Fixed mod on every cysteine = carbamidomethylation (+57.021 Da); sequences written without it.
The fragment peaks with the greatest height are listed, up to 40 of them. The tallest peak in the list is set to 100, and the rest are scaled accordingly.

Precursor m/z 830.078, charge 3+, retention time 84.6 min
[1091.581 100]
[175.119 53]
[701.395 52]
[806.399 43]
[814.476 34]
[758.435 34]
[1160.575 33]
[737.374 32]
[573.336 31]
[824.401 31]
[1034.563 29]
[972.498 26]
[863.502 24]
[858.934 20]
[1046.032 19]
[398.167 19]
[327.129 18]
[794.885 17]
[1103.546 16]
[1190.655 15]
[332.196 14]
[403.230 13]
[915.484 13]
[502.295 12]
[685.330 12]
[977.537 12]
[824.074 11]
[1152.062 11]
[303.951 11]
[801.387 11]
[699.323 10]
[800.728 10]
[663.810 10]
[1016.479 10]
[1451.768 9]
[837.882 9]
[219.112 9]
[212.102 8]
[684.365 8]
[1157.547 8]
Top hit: APNDFNLKDFNVGGYIQAVLDR and a sodium ion in place of a proton (+21.982 Da), position not fixed by the fragments (confidence 0.90)
Measured neutral mass: 2487.212 Da
Explained peaks: y1 175.12, y3 403.23, y4 502.30, y5 573.34, y6 701.40, y7 814.48, y8 977.54, y9 1034.56, y10 1091.58, y11 1190.66, y13 1451.77, y14++ 794.89, y15++ 858.93, y16++ 915.48, y17++ 972.50, y18++ 1046.03, y19++ 1103.55, y20++ 1160.58, y21+++ 806.40, b4 398.17, b12++ 699.32, b15++ 837.88, b21++ 1157.55, y6-NH3 684.37, y20-NH3++ 1152.06, precursor-H2O+++ 824.07, precursor-NH3+++ 824.40, internal PN 212.10, internal PND 327.13

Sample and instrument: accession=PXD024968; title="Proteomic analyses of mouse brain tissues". The analysed material came from Mus musculus. The digestion used trypsin. The instrument in this experiment was Q Exactive HF; ions were fragmented by HCD.